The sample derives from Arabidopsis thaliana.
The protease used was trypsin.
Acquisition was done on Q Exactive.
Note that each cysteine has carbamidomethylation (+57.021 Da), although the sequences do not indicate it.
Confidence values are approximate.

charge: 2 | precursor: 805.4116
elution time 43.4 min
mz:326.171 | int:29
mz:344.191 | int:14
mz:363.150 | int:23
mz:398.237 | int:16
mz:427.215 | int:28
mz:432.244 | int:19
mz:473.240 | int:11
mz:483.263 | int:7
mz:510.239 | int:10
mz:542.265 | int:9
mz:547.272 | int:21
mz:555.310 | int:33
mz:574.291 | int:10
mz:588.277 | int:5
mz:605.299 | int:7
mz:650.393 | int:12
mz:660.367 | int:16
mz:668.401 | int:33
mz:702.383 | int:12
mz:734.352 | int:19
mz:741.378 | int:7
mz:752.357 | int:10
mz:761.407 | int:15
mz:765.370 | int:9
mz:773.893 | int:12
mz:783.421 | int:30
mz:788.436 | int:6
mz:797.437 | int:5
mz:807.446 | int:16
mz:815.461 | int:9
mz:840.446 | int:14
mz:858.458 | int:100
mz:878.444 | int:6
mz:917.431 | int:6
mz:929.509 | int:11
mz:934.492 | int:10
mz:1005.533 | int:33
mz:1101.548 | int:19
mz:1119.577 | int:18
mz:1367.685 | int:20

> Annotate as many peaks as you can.
y4	432.24
y5 +D	547.27
y6 +I	660.37
y7 +T	761.41
y8 +P	858.46
y9 +F	1005.53
y10 +N	1119.58
y12 +TF	1367.69
b5	605.30
b6 +F	752.36
y8-H2O	840.45
y10-H2O	1101.55
b3-H2O	326.17
b4-H2O	473.24
b5-NH3	588.28
b6-H2O	734.35
int TFNF	510.24
int PTIDKL	668.40

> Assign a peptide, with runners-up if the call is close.
#1 EITFNFPTIDKLDG, very strong

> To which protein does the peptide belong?
Ribulose bisphosphate carboxylase large chain (rbcL, O03042), residues 464 to 477.

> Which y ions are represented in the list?
y4, y5, y6, y7, y8, y9, y10 and y12.

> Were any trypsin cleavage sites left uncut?
Count: 1. Location: after K11.

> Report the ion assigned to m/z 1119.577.
The ion at m/z 1119.577 is y10, corresponding to the last 10 residues (NFPTIDKLDG), charge 1+.